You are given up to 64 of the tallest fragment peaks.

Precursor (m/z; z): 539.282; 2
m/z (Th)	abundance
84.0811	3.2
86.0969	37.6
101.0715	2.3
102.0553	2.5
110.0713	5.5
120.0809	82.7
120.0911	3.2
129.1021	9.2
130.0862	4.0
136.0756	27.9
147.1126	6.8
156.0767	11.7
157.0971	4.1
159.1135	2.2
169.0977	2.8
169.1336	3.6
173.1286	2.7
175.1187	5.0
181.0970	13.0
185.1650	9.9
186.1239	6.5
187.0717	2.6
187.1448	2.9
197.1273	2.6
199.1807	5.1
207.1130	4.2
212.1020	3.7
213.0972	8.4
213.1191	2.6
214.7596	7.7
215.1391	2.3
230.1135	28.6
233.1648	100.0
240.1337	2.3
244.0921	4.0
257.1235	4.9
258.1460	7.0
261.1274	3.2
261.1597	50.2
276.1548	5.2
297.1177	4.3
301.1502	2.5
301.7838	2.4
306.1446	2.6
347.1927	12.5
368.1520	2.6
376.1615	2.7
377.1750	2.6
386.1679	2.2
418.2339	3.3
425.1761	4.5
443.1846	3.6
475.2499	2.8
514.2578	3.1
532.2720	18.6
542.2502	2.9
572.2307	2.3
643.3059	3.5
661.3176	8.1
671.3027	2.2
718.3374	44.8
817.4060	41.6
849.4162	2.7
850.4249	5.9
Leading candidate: FLVGEGGAAEK (confidence 99%)
Modifications: none
Theoretical neutral mass: 1076.5502 Da
Share of listed intensity explained: 68%
Cleavages seen: 9 of 10
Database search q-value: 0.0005
Precursor neutral mass: 1076.549 Da
Matched peaks: immonium K-17 84.0811 | immonium L/I 86.0969 | immonium E 102.0553 | immonium F 120.0809 | y1-18 129.1021 | y1-17 130.0862 | y1 147.1126 | int VG 157.0971 | int GE 187.0717 | a2 233.1648 | int GEG 244.0921 | int GGAA 257.1235 | y2-18 258.1460 | b2 261.1597 | y2 276.1548 | y3 347.1927 | y4 418.2339 | y5 475.2499 | y6-18 514.2578 | y6 532.2720 | y7-18 643.3059 | y7 661.3176 | y8 718.3374 | y9 817.4060

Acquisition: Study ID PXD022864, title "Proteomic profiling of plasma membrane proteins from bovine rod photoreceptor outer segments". Species in the dataset: Bos taurus and Mus musculus. The sample: material: retina serial section; section number: 4. Digest: trypsin. Fragmentation by HCD; spectra measured on Q Exactive HF.